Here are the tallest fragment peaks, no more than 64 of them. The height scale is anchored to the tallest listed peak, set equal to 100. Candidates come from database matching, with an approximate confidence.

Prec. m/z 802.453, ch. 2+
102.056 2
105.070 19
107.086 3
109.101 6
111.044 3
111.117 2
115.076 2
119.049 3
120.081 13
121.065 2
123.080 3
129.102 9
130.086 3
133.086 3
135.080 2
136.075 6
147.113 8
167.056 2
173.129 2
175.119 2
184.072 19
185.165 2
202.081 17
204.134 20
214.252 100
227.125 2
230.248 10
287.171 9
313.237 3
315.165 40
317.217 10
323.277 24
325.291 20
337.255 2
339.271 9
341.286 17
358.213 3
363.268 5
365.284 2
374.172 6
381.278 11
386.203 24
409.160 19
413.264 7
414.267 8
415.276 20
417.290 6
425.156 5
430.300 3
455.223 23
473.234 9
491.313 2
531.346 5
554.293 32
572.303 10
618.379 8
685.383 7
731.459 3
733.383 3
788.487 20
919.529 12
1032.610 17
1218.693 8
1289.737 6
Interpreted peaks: 147.113: y1, 204.134: y2, 317.217: y3, 430.300: y4, 531.346: y5, 618.379: y6, 731.459: y7, 788.487: y8, 919.529: y9, 1032.610: y10, 1218.693: y12, 1289.737: y13, 202.081: b2, 315.165: b3, 386.203: b4, 473.234: b5, 572.303: b6, 685.383: b7, 129.102: y1-H2O, 130.086: y1-NH3, 184.072: b2-H2O, 455.223: b5-H2O, 554.293: b6-H2O, 287.171: a3
Assignment: (carb)-SALASVIMGLSTILGK
Estimated confidence: secure, 99%
Cleavages seen: 14 of 15 | Measured neutral mass: 1602.891 Da | Residues the ladder does not order: S1-A2

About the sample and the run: Biological source: Homo sapiens. The sample: material: cell line; strain: TYKNUCP. The protease here was trypsin. Fragmentation technique: HCD.